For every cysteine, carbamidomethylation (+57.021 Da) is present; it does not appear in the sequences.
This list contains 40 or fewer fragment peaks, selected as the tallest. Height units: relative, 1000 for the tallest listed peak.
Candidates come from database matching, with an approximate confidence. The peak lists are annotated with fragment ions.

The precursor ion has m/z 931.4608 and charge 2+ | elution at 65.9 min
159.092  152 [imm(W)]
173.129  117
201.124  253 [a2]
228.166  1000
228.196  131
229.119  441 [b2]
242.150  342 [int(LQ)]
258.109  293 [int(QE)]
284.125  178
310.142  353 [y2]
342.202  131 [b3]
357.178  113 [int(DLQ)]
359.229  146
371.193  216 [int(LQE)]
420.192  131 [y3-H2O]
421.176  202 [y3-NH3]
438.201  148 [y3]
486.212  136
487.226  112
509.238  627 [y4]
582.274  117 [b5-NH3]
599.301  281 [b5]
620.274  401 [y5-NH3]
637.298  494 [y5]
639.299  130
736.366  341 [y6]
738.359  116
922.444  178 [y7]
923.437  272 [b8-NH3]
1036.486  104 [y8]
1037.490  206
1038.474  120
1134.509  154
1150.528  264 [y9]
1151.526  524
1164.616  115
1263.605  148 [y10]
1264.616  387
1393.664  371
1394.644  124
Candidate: LDLQEINNWVQAQM[Dioxidation]K
Assignment confidence: 0.85
Next best: none in contention
Elemental formula: C80H128N22O27S | Theoretical neutral mass: 1860.9040 Da | Error: +1.6 ppm | Share of listed intensity explained: 60% | Bonds covered: 11 of 14 | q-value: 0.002 | Protein's organism: Homo sapiens

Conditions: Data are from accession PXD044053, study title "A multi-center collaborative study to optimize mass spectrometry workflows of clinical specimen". Taxon: Homo sapiens. The protein sample was treated with trypsin for digestion. Fragmentation used: HCD.